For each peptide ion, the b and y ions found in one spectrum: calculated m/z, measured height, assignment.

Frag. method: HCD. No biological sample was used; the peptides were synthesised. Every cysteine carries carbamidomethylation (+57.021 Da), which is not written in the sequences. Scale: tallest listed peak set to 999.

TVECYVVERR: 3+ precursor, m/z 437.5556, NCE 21
#1 (201.123 100) b2
#2 (411.235 10) y6²⁺
#3 (491.250 80) y7²⁺
#4 (555.772 999) y8²⁺
#5 (605.306 90) y9²⁺

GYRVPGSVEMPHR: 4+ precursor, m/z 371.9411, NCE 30
#1 (175.119 400) y1
#2 (189.100 130) b3²⁺
#3 (205.119 140) y3²⁺
#4 (221.092 30) b2
#5 (312.178 150) y2
#6 (315.672 30) b6²⁺
#7 (337.168 30) y9³⁺
#8 (359.188 20) b7²⁺
#9 (377.193 929) b3
#10 (384.695 30) y6²⁺
#11 (409.231 999) y3
#12 (456.721 20) y8²⁺
#13 (476.262 240) b4
#14 (505.248 50) y9²⁺
#15 (540.271 529) y4
#16 (630.336 30) b6
#17 (669.314 689) y5
#18 (717.368 20) b7
#19 (768.382 120) y6
#20 (855.414 80) y7
#21 (912.436 160) y8

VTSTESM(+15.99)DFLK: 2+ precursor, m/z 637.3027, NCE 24
#1 (147.113 80) y1
#2 (201.123 539) b2
#3 (260.197 40) y2
#4 (288.155 10) b3
#5 (389.203 20) b4
#6 (407.265 40) y3
#7 (443.205 20) y7²⁺
#8 (493.729 60) y8²⁺
#9 (518.246 30) b5
#10 (522.292 30) y4
#11 (537.245 190) y9²⁺
#12 (587.768 220) y10²⁺
#13 (669.328 60) y5
#14 (756.360 330) y6
#15 (885.402 270) y7
#16 (986.450 260) y8
#17 (1073.482 999) y9
#18 (1127.493 10) b10
#19 (1174.530 180) y10